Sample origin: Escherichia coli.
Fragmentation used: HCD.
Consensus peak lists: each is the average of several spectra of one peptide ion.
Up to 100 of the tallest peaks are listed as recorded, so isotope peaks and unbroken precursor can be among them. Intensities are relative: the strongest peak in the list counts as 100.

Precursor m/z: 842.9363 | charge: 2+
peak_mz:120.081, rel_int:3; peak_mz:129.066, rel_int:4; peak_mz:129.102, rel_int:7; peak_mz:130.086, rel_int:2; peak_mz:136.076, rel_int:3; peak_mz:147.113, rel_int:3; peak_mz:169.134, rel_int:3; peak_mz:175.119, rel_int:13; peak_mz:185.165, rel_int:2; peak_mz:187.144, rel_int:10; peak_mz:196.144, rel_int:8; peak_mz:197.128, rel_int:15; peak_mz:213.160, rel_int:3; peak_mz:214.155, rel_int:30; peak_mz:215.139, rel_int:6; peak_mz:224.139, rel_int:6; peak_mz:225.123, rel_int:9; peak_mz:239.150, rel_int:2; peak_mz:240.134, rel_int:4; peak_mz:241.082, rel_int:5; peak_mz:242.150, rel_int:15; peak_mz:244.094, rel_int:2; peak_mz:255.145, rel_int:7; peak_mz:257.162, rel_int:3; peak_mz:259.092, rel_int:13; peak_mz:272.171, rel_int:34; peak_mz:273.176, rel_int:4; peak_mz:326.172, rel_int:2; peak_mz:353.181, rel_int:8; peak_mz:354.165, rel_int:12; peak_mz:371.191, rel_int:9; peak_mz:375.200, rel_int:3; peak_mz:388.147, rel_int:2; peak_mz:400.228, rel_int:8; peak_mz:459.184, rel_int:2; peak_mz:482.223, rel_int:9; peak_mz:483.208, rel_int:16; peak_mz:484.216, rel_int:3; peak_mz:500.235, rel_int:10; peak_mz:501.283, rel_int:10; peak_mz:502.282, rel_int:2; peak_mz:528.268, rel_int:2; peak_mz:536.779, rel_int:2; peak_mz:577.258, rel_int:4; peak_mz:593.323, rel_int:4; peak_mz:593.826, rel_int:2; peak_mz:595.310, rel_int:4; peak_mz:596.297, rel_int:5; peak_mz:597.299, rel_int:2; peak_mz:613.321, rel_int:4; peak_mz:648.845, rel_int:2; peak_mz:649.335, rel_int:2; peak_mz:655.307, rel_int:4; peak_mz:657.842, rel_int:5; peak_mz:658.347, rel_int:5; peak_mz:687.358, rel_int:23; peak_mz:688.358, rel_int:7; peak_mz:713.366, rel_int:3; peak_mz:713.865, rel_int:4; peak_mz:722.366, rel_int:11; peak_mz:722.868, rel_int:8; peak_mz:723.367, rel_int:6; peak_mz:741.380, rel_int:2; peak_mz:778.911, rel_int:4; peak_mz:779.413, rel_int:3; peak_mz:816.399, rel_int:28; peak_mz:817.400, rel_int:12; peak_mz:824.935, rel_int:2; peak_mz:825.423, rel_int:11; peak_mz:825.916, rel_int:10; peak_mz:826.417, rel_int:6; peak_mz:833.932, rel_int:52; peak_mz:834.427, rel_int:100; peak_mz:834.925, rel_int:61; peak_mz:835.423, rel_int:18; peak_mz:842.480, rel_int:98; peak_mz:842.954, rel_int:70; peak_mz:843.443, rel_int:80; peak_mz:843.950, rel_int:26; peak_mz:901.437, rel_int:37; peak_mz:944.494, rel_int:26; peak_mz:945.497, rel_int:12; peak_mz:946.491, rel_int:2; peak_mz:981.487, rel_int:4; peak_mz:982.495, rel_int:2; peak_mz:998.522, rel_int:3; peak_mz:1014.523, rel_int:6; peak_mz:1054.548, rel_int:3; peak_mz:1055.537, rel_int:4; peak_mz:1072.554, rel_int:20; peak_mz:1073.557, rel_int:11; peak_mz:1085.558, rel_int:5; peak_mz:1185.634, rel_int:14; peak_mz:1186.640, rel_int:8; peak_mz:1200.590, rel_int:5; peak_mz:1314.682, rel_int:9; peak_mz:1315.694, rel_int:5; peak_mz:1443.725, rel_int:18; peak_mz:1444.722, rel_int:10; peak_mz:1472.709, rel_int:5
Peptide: QIEELQKEWTQPR
Probability correct: 99%
Runners-up: none
Mods: none | Elemental formula: C74H117N21O24 | Calculated monoisotopic mass: 1683.8580 Da | Matched intensity: 62%
Ions assigned: y1 175.119; y2 272.171; y3 400.228; y4 501.283; y5 687.358; y6 816.399; y7 944.494; y8 1072.554; y8^2+ 536.779; y9 1185.634; y9^2+ 593.323; y10 1314.682; y10^2+ 657.842; y11 1443.725; y11^2+ 722.366; y12^2+ 778.911; b2 242.150; b3 371.191; b4 500.235; b5 613.321; b6 741.380; b8 998.522; y2-NH3 255.145; y8-H2O 1054.548; y8-NH3 1055.537; y8-NH3^2+ 528.268; y10-H2O^2+ 648.845; y10-NH3^2+ 649.335; y11-H2O^2+ 713.366; b2-H2O 224.139; b2-NH3 225.123; b3-H2O 353.181; b3-NH3 354.165; b4-H2O 482.223; b4-NH3 483.208; b5-H2O 595.310; b5-NH3 596.297; b8-NH3 981.487; a2 214.155; prec-H2O^2+ 833.932; prec-NH3^2+ 834.427; internal EE-H2O 241.082; internal QK 257.162; internal EE 259.092; y2 M+1 273.176; b4-NH3 M+1 484.216; y4 M+1 502.282; y9^2+ M+1 593.826; b5-NH3 M+1 597.299; y10^2+ M+1 658.347; y5 M+1 688.358; y11-H2O^2+ M+1 713.865; y11^2+ M+1 722.868; y11^2+ M+2 723.367; y12^2+ M+1 779.413; y6 M+1 817.400; prec-NH3^2+ M+1 834.925; prec-NH3^2+ M+2 835.423; y7 M+1 945.497; y7 M+2 946.491; b8-NH3 M+1 982.495; y8 M+1 1073.557; y9 M+1 1186.640; y10 M+1 1315.694; y11 M+1 1444.722